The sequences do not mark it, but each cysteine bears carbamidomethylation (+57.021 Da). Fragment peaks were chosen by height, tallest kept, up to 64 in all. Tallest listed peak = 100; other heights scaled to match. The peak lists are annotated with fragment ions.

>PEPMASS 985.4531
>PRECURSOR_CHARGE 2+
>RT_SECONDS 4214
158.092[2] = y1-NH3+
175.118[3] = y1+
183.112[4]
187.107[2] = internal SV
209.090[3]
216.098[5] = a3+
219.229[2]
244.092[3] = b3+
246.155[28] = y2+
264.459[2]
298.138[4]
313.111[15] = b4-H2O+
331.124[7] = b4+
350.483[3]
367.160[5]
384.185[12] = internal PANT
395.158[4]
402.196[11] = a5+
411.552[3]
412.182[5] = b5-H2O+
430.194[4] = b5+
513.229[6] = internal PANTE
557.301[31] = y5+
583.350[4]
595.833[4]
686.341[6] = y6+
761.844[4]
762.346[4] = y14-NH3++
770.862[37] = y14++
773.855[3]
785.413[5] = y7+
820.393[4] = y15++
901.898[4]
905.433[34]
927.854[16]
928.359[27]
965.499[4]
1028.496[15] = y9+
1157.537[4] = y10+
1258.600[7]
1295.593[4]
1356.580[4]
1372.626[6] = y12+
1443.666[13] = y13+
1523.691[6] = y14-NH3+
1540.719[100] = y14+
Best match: GADSVPANTENEVEPVDAR
Confidence: 99%
PTMs: none; Formula: C80H128N24O34; Intensity explained: 70%; Protein: Amyloid-beta precursor protein (APP, P05067); Taxon: Homo sapiens; Neutral mass: 1968.892 Da; Stretches of unproven order: G1-D3, N8-T9, N11-E12, P15-D17

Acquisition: Source species: Homo sapiens. Experimental condition: material: conditioned medium (secretome); treatment: normoxia (21% oxygen); time: 24 h; medium: serum-free DMEM; method: SILAC (heavy R10/K8 and light R0/K0, mixed 1:1); silac mix: bone tropic heavy, parental light. The method of fragmentation was HCD.